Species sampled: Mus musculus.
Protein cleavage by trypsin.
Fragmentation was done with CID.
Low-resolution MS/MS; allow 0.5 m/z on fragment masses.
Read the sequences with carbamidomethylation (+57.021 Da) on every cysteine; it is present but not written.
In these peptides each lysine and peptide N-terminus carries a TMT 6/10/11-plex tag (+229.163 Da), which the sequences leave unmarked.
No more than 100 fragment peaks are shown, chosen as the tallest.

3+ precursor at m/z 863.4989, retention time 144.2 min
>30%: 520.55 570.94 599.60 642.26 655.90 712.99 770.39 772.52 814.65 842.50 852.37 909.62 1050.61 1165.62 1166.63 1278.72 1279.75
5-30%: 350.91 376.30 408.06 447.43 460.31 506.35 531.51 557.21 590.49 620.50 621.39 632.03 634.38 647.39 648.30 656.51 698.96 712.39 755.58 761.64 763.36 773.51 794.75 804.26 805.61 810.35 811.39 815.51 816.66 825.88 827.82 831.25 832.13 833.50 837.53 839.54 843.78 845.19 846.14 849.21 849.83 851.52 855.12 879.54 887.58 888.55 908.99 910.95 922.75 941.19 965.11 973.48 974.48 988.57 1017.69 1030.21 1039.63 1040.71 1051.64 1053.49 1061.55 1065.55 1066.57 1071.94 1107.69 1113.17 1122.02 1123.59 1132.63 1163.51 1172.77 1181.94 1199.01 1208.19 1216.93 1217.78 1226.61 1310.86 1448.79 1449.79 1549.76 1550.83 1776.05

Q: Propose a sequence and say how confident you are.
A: KLNPQTGLIDYDQLALTAR
Posterior probability: 99%

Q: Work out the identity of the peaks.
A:
- 460.31: y4
- 531.51: y5
- 772.52: y7
- 887.58: y8
- 1050.61: y9
- 1165.62: y10
- 1278.72: y11
- 1448.79: y13
- 1549.76: y14
- 839.54: y15^2
- 350.91: b2^2
- 814.65: b3
- 408.06: b3^2
- 1039.63: b5
- 520.55: b5^2
- 570.94: b6^2
- 599.60: b7^2
- 1310.86: b8
- 655.90: b8^2
- 712.39: b9^2
- 770.39: b10^2
- 851.52: b11^2
- 908.99: b12^2
- 1122.02: b16^2
- 1208.19: b18^2
- 755.58: y7-NH3
- 842.50: b11-H2O^2
- 773.51: y7 13C
- 815.51: b3 13C
- 1040.71: b5 13C
- 1051.64: y9 13C
- 1166.63: y10 13C
- 1449.79: y13 13C

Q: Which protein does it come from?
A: Serine hydroxymethyltransferase, mitochondrial (Shmt2, Q9CZN7), residues 196 to 214.